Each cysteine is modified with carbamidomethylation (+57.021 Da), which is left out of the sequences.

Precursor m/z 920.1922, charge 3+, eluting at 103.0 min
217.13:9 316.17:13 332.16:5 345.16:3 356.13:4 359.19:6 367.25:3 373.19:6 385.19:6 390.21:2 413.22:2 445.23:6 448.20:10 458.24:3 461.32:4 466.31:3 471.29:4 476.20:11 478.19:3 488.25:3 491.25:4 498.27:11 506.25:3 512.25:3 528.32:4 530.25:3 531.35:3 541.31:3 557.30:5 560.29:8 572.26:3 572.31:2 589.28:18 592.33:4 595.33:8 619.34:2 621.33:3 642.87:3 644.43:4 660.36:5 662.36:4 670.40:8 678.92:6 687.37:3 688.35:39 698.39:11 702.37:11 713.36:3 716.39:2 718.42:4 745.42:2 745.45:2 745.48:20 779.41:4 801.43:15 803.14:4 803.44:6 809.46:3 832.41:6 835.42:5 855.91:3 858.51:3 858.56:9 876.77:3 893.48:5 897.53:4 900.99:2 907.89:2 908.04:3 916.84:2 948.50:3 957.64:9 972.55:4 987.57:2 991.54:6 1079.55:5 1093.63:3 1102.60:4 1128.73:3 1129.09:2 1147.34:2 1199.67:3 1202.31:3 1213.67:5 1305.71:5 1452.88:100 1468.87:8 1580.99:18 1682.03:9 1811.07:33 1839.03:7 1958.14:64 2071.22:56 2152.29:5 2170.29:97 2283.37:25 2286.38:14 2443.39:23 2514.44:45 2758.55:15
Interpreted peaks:
531.35 → y5
644.43 → y6 +L
745.48 → y7 +T
858.56 → y8 +I
957.64 → y9 +V
1452.88 → y14
1580.99 → y15 +K
1682.03 → y16 +T
1811.07 → y17 +E
1958.14 → y18 +F
2071.22 → y19 +L
2170.29 → y20 +V
2283.37 → y21 +I
2443.39 → y22 +C
2514.44 → y23 +A
316.17 → b3 +MLA
476.20 → b4 +C
589.28 → b5 +I
688.35 → b6 +V
801.43 → b7 +L
948.50 → b8 +F
702.37 → b12(2+)
897.53 → y17-NH3(2+)
2152.29 → y20-H2O
217.13 → a2
448.20 → a4
660.36 → a6
2758.55 → precursor
345.16 → int(LAC)
359.19 → int(ETK)
373.19 → int(CIV)
458.24 → int(LACI)
491.25 → int(LFET)
498.27 → int(PMGLV)
595.33 → int(PPMGLV)
Suggested sequence: MLACIVLFETKPPMGLVITLASILK, 99%
Chemical formula: C128H220N28O32S3
Calculated mass: 2757.5611 Da
Precursor error: -2.3 ppm
Cleavages seen: 16 of 24
Observed mass: 2757.555 Da

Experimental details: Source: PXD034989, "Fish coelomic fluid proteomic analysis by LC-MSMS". Proteins were subjected to digestion with trypsin. Instrument = timsTOF Pro.